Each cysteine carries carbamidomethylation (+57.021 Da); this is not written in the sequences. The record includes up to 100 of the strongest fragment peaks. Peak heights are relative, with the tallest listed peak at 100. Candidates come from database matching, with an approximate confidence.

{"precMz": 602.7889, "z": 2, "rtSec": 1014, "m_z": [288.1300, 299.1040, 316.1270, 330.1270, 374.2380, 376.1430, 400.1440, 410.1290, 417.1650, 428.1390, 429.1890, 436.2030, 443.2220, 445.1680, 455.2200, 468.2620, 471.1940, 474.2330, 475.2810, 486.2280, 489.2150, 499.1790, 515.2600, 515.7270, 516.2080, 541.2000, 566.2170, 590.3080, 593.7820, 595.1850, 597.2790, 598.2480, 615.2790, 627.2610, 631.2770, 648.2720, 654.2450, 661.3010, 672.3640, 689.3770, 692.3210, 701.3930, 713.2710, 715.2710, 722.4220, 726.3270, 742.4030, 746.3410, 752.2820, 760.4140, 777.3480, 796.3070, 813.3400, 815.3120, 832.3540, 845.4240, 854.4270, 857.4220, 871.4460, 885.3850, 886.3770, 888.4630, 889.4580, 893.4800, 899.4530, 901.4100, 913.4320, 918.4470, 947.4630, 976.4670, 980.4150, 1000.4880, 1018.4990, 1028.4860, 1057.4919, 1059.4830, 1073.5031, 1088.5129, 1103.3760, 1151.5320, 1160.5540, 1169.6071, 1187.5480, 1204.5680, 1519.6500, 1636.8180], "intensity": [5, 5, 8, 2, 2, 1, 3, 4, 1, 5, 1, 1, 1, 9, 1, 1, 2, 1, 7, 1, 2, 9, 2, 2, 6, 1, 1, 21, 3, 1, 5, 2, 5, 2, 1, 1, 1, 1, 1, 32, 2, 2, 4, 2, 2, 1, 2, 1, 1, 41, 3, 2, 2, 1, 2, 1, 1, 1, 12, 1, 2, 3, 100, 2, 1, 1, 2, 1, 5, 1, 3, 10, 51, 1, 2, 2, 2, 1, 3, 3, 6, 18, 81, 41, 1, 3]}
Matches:
1. WEEAVDTVQK | near certain, 99%
Modifications: none | Formula: C53H81N13O19 | Monoisotopic mass: 1203.5772 Da | Explained intensity: 60% | Cleavages seen: 7 of 9 | Stretches of unproven order: V8-K10
Peak identities: 288.1300 a(2) | 316.1270 b(2) | 330.1270 internal-EEA | 374.2380 y(3) | 445.1680 b(3) | 475.2810 y(4) | 516.2080 b(4) | 590.3080 y(5) | 593.7820 p-H2O++ | 615.2790 b(5) | 689.3770 y(6) | 742.4030 y(7)-H2O | 760.4140 y(7) | 813.3400 b(7)-H2O | 871.4460 y(8)-H2O | 889.4580 y(8) | 1000.4880 y(9)-H2O | 1018.4990 y(9) | 1204.5680 p

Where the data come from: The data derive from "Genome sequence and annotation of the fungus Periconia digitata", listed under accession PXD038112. Sample from Periconia digitata. Experimental condition: strain: Y3 (CNCM I-4278); material: mycelium. Enzyme: trypsin. Acquired on timsTOF Pro.